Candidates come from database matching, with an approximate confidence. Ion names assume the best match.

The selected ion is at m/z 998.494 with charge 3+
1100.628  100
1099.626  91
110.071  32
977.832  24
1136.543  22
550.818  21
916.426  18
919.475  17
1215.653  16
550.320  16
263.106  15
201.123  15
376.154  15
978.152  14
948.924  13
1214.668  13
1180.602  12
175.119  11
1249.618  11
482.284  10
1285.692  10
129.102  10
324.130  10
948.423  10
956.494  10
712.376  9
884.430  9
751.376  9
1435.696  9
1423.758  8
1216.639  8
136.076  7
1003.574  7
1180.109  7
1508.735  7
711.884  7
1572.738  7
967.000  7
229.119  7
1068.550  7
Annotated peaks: 175.12: y(1) +R, 1099.63: y(9), 550.32: y(9) 2+, 1214.67: y(10) +D, 1285.69: y(11) +A, 711.88: y(12) 2+ +H, 229.12: b(2) +DL, 376.15: b(3) +M[Oxidation], 201.12: a(2), 324.13: int HAD, 110.07: immonium H, 136.08: immonium Y, 550.82: y(9) 2+ isotope, 1100.63: y(9) isotope
Possible identities:
* DLM[Oxidation]LM[Oxidation]SHLQDNIQHADPPVQILYNR (prob. 0.90)
Mods: oxidation on M3 and oxidation on M5; Chemical formula: C129H205N37O41S2; Monoisotopic mass: 2992.4535 Da; Intensity explained: 54%; Precursor neutral mass: 2992.460 Da; Residues whose order the peaks leave open: D1-L2, L4-Q13, P17-N24

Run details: The sample analysed here came from Homo sapiens. Sample conditions: material: integrin adhesion complexes from keratinocytes; time: 72 h culture; extract: DTBP-crosslinked integrin adhesion complex isolation, in-gel trypsin digestion. The proteins had been digested by trypsin. What were the spectra measured on? Q Exactive HF.